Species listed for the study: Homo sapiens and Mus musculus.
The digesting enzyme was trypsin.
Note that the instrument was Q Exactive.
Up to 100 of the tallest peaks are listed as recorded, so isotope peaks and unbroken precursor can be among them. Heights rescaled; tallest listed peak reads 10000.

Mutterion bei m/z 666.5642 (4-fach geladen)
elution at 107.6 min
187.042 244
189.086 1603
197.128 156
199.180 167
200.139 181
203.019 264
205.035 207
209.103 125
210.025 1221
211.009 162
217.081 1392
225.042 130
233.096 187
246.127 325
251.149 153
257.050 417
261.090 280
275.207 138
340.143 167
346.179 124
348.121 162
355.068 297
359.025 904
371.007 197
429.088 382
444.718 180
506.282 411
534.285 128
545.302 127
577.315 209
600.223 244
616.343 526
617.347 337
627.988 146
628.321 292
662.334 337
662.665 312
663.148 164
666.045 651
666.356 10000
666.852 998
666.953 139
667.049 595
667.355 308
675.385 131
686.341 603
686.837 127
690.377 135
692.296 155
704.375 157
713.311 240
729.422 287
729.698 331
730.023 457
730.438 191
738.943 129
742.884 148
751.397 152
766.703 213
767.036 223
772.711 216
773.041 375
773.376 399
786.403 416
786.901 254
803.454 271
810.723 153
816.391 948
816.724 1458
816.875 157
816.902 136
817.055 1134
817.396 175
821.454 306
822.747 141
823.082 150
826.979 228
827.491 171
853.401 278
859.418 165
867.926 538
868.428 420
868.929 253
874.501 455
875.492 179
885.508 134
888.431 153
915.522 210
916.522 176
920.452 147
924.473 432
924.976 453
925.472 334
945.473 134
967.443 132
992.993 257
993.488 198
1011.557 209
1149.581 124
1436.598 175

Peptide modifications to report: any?
No modifications to list.

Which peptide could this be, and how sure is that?
SEMEMAHLYSLCDAAHAQTEVAKK
Match probability: 99%
Alternatives: nothing close

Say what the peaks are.
a2 189.086; b2 217.081; y2 275.207; int. MAH 340.143; b3 348.121; y9 2+ 506.282; y11 2+ 577.315; y18 3+ 662.334; y18 3+ isotope 662.665; y13 2+ 686.341; y13 2+ isotope 686.837; y20 3+ 729.698; y14 2+ 742.884; y21 3+ 772.711; y21 3+ isotope 773.041; y21 3+ 2nd isotope 773.376; y15 2+ 786.403; y15 2+ isotope 786.901; y7 803.454; y22 3+ 816.391; y22 3+ isotope 816.724; y22 3+ 2nd isotope 817.055; y22 3+ 3rd isotope 817.396; y23 3+ 859.418; y16 2+ 867.926; y16 2+ isotope 868.428; y16 2+ 2nd isotope 868.929; y8 874.501; y17 2+ 924.473; y17 2+ isotope 924.976; y17 2+ 2nd isotope 925.472; y18 2+ 992.993; y18 2+ isotope 993.488; y9 1011.557

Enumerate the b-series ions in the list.
b2 and b3.

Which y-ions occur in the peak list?
y2, y7, y8, y9, y11, y13, y14, y15, y16, y17, y18, y20, y21, y22 and y23.

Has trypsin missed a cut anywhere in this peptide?
The enzyme failed to cut after K23, giving a count of 1.